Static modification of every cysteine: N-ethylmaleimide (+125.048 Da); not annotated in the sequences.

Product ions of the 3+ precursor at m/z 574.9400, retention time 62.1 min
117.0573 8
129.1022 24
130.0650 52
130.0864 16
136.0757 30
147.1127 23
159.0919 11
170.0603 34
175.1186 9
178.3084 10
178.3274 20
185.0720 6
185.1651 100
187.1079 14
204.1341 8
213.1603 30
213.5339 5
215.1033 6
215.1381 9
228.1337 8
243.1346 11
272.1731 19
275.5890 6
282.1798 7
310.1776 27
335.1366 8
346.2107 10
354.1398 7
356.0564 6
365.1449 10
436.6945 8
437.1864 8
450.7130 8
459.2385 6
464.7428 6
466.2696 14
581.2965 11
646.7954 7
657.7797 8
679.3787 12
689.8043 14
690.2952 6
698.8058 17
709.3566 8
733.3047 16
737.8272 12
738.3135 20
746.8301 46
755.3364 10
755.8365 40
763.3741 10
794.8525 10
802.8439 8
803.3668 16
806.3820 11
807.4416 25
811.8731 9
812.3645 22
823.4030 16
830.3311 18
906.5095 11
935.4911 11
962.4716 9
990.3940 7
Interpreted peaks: no assignments
Top hit: unknown
Neutral mass: 1721.798 Da

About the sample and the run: Species in the dataset: Yarrowia lipolytica and Rhodotorula toruloides. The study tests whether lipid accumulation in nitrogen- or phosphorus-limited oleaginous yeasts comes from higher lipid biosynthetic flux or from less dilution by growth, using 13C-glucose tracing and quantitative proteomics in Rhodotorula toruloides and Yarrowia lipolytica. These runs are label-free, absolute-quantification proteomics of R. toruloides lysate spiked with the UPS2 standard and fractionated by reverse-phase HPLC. Conditions of this sample: strain: IFO0880; material: cells; method: label-free data-dependent acquisition, Orbitrap Fusion Lumos. Digestion of the proteins employed trypsin. Fragmented using HCD.